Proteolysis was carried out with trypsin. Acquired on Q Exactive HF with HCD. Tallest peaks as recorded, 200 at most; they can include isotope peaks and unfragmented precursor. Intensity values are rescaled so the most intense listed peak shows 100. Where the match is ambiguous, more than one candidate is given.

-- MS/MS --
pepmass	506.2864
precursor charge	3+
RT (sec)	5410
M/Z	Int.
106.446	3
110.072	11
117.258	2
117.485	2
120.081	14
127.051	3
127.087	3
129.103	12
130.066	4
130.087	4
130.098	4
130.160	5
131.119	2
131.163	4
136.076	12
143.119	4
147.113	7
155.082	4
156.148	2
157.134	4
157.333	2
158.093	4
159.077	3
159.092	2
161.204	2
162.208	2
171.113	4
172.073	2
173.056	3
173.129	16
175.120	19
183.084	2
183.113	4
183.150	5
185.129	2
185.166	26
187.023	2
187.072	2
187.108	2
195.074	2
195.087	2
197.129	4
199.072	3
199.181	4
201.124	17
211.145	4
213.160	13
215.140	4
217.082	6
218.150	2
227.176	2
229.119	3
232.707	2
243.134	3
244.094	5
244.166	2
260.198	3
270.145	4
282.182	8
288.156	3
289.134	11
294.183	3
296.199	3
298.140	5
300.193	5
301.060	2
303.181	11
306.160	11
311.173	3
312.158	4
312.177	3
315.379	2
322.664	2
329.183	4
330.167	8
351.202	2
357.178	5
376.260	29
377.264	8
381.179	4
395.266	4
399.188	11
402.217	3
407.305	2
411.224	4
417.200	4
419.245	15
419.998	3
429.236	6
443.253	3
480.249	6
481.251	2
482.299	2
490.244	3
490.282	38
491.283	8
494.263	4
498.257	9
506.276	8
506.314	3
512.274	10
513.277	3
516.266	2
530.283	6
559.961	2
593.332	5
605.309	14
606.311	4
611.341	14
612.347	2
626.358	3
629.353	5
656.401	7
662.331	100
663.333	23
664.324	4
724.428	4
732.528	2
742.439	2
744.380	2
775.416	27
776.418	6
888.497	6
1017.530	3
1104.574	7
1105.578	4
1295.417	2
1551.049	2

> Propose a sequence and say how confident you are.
{"VLSISELLGDAIMR": 0.99}

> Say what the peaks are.
143.119 int LG-CO
157.134 int AI-CO
158.093 y1-NH3
159.077 int DA-CO
171.113 int LG
173.056 int GD
173.129 int LS-CO
175.120 y1
183.113 int LS-H2O
185.129 int AI
185.166 a2
187.072 int DA
199.072 int SE-H2O
199.181 int LL-CO
201.124 int LS
213.160 b2
215.140 int EL-CO
217.082 int SE
227.176 int LL
243.134 int EL
244.094 int GDA
270.145 int SIS-H2O
282.182 b3-H2O
288.156 int SIS
289.134 y2-NH3
300.193 b3
306.160 y2
312.158 int ISE-H2O
322.664 y6-H2O++
330.167 int ISE
357.178 int LGDA
395.266 b4-H2O
402.217 y3-NH3
417.200 int SISE
419.245 y3
443.253 int ISEL
482.299 b5-H2O
490.282 y4
491.283 y4 isotope
605.309 y5
606.311 y5 isotope
611.341 b6-H2O
612.347 b6-H2O isotope
629.353 b6
662.331 y6
663.333 y6 isotope
724.428 b7-H2O
742.439 b7
775.416 y7
776.418 y7 isotope
888.497 y8
1104.574 y10
1105.578 y10 isotope

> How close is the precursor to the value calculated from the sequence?
Computed m/z 506.2850, giving +2.8 ppm error.

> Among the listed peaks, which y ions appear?
y1, y2, y3, y4, y5, y6, y7, y8 and y10.